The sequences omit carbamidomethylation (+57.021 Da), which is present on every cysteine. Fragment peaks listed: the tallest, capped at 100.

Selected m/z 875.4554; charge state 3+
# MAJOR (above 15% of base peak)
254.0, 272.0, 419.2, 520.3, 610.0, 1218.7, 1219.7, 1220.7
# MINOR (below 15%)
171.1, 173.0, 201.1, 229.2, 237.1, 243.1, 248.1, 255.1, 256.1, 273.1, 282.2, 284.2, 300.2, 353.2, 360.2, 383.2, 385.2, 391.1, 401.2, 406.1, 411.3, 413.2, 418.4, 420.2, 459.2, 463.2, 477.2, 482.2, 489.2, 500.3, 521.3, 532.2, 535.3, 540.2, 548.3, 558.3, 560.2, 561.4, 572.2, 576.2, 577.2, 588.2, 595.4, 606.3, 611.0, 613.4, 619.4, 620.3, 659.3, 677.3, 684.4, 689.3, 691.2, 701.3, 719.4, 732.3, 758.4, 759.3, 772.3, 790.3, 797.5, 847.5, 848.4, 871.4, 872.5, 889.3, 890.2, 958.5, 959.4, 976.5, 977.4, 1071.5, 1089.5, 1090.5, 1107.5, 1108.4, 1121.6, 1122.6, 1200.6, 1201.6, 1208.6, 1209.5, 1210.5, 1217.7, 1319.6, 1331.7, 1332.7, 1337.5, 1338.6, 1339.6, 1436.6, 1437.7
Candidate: GILEYLTVAEVVETMEDLVTYTK(+8)
Assignment confidence: 99%
Close rivals: none found
PTMs: a heavy SILAC label on K23
Monoisotopic mass: 2623.3434 Da
Matched intensity: 42%
Bond coverage: 16 of 22
From protein: Vinculin (VCL, P18206)
Organism: Homo sapiens
Neutral mass: 2623.344 Da
Interpreted peaks:
mz,ion
256.1,y2
419.2,y3
520.3,y4
619.4,y5
847.5,y7
976.5,y8
1107.5,y9
1208.6,y10
1337.5,y11
1436.6,y12
171.1,b2
284.2,b3
413.2,b4
576.2,b5
689.3,b6
790.3,b7
401.2,y3-H2O
958.5,y8-H2O
1218.7,y21-H2O²⁺
558.3,b5-H2O
871.4,b8-H2O
420.2,y3 M+1
521.3,y4 M+1
620.3,y5 M+1
848.4,y7 M+1
872.5,b8-H2O M+1
977.4,y8 M+1
1108.4,y9 M+1
1209.5,y10 M+1

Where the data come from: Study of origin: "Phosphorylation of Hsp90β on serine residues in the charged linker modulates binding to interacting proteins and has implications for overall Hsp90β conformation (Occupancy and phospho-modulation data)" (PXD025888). The sample was taken from Homo sapiens. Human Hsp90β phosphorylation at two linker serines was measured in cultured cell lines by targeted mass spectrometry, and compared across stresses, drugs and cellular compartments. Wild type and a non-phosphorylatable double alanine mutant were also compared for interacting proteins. Analysis was carried out on Orbitrap Fusion. The fragment scans are low resolution (about ±0.5 m/z).